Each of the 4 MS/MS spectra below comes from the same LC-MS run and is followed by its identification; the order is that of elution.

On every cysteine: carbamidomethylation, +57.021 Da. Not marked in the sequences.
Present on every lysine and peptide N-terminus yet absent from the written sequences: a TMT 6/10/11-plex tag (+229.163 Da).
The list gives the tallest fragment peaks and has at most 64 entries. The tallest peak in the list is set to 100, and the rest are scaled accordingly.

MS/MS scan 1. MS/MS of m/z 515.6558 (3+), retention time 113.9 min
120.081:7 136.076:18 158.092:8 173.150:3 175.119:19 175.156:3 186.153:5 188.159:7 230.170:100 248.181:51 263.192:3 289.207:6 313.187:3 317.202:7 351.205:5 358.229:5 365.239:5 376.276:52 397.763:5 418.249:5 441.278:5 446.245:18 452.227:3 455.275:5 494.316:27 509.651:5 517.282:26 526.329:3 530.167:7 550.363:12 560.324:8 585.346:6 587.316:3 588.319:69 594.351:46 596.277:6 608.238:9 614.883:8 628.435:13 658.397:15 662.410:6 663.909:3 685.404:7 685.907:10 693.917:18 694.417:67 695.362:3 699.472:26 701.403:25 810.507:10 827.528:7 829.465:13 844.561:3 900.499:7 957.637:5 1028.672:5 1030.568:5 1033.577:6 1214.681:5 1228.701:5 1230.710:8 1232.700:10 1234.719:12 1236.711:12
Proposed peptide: SEAALQAIRK - very high, 99%
Formula: C62[13C]8H123N17[15N]2O19 | Share of listed intensity explained: 48% | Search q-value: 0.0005 | From protein: Transitional endoplasmic reticulum ATPase (VCP, P55072)
Ion assignments: 376.28 y1 +K, 844.56 y5, 957.64 y6 +L, 1028.67 y7 +A, 550.36 y8^2 +A, 614.88 y9^2 +E, 317.20 b1 +S, 446.25 b2 +E, 517.28 b3 +A, 588.32 b4 +A, 701.40 b5 +L, 829.47 b6 +Q, 900.50 b7 +A, 585.35 b9^2 +IR, 628.44 y3-17, 699.47 y4-17, 827.53 y5-17, 289.21 a1, 418.25 a2, 560.32 a4, 509.65 prec-18^3, 313.19 internal-ALQ, 230.17 whole tag

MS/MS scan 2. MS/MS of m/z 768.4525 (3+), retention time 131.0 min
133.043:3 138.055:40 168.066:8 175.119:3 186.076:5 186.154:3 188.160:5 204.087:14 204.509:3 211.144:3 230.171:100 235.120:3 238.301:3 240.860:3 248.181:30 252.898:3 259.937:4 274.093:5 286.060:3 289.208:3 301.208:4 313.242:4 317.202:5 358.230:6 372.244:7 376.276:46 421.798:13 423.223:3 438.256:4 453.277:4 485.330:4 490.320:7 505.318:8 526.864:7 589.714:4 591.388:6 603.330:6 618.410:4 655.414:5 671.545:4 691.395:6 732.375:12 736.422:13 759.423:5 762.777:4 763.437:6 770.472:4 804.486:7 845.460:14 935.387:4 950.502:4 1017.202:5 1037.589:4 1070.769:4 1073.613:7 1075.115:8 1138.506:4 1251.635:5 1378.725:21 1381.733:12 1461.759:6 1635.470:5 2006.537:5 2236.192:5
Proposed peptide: AAIKPLEQTECLNK as its M+1 isotope - very high, 99%
Formula: C93[13C]12H179N22[15N]3O29S | Share of listed intensity explained: 37% | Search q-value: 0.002 | From protein: Nesprin-2 (SYNE2, Q8WXH0)
Ion assignments: 376.28 y1 +K, 490.32 y2 +N, 763.44 y4 +CL, 301.21 b1 +A, 372.24 b2 +A, 485.33 b3 +I, 421.80 b4^2 +K, 526.86 b6^2 +PL, 591.39 b7^2 +E, 655.41 b8^2 +Q, 770.47 b10^2 +TE, 133.04 immonium C(cam), 230.17 whole tag

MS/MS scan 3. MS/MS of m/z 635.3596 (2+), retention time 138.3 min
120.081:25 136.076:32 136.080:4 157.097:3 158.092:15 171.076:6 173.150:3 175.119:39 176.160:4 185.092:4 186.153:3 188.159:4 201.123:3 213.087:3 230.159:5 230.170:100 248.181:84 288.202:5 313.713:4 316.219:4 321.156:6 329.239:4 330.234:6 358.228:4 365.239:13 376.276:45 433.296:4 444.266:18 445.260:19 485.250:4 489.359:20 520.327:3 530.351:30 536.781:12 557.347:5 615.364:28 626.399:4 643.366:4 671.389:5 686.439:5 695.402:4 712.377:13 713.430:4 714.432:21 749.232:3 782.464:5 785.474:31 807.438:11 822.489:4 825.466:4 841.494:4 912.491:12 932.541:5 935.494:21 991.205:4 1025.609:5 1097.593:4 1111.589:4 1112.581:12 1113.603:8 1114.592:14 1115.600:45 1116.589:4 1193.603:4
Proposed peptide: QSLGVAFYR - very high, 99%
Formula: C56[13C]4H93N14[15N]O15 | Share of listed intensity explained: 48% | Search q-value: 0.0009 | From protein: Ras-related protein Rab-7a (RAB7A, P51149)
Ion assignments: 175.12 y1 +R, 485.25 y3 +FY, 712.38 y6 +GVA, 825.47 y7 +L, 912.49 y8 +S, 358.23 b1 +Q, 445.26 b2 +S, 615.36 b4 +LG, 714.43 b5 +V, 785.47 b6 +A, 932.54 b7 +F, 158.09 y1-17, 321.16 y2-17, 330.23 a1, 530.35 a3, 686.44 a5, 120.08 immonium F, 136.08 immonium Y, 230.17 whole tag

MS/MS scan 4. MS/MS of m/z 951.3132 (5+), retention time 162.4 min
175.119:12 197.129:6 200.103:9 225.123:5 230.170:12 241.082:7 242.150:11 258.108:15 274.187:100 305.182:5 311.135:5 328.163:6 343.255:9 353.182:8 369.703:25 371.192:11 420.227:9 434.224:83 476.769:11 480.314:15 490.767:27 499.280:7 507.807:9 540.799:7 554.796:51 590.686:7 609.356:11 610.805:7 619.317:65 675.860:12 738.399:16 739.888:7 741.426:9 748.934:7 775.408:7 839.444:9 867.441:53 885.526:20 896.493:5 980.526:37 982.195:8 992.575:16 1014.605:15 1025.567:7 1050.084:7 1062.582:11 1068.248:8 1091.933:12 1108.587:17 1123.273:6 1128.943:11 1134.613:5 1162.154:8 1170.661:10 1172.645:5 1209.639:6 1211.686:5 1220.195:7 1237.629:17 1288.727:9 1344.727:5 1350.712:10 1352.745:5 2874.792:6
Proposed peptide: LHEEEIQELQAQIQEQHVQIDVDVSKPDLTAALRDVR as its M+1 isotope - high, 95%
Formula: C200[13C]8H342N56[15N]2O68 | Share of listed intensity explained: 86% | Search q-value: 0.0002 | From protein: Vimentin (VIM, P08670)
Ion assignments: 175.12 y1 +R, 274.19 y2 +V, 1014.61 y9, 507.81 y9^2, 885.53 y14^2, 590.69 y14^3, 992.58 y16^2 +VD, 1050.08 y17^2 +D, 1170.66 y19^2 +QI, 1220.20 y20^2 +V, 1288.73 y21^2 +H, 1352.75 y22^2 +Q, 1025.57 y25^3 +IQE, 1068.25 y26^3 +Q, 1091.93 y27^3 +A, 1134.61 y28^3 +Q, 343.26 b1 +L, 480.31 b2 +H, 609.36 b3 +E, 305.18 b3^2, 738.40 b4 +E, 369.70 b4^2, 867.44 b5 +E, 434.22 b5^2, 980.53 b6 +I, 490.77 b6^2, 1108.59 b7 +Q, 554.80 b7^2, 1237.63 b8 +E, 619.32 b8^2, 1350.71 b9 +L, 675.86 b9^2, 739.89 b10^2 +Q, 775.41 b11^2 +A, 839.44 b12^2 +Q, 1162.15 y19-17^2, 1211.69 y20-17^2, 610.81 b8-17^2, 1209.64 a8, 200.10 internal-QA, 242.15 internal-IQ, 258.11 internal-QE, 328.16 internal-QAQ, 353.18 internal-EIQ-18, 371.19 internal-EIQ, 230.17 whole tag

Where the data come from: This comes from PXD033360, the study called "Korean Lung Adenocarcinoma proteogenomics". The sample was obtained from Homo sapiens. Experimental condition: material: lung tissue; clinical group: never-smoker lung adenocarcinoma without EGFR or ALK alteration; extract: tryptic peptides, high-pH reversed-phase fraction, global proteome; fraction: 10. Proteins were subjected to digestion with trypsin. How were the spectra acquired? On Q Exactive, using HCD.